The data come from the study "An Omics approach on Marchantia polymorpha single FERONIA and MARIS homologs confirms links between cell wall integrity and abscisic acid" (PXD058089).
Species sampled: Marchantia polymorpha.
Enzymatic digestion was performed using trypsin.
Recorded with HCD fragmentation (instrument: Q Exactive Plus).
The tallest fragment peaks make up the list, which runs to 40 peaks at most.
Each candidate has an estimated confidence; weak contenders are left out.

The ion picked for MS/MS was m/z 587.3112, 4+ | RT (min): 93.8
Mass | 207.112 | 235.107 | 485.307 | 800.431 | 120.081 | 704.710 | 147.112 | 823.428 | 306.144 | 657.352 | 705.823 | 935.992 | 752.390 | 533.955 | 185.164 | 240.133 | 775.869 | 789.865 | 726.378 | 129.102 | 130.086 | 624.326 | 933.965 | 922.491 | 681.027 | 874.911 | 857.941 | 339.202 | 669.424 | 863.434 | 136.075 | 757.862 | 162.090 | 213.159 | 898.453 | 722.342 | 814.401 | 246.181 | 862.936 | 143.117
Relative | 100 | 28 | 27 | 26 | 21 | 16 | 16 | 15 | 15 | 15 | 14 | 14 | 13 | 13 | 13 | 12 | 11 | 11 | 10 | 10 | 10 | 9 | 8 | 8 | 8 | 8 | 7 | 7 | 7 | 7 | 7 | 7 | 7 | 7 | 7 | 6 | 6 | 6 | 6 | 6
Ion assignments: 147.112: y1 +K, 246.181: y2 +V, 485.307: y5 +PAA, 669.424: y7 +AI, 857.941: y18^2+, 935.992: y20^2+ +GV, 235.107: b2 +SF, 306.144: b3 +A, 129.102: y1-18, 130.086: y1-17, 207.112: a2, 240.133: PAA internal, 339.202: PAVA internal, 120.081: imm(F)
What it could be:
  SFAAVGVDPAIMGVGPAVAIPAAVK, carrying a calcium ion in place of two protons (+37.947 Da) at an undetermined site: low, 40%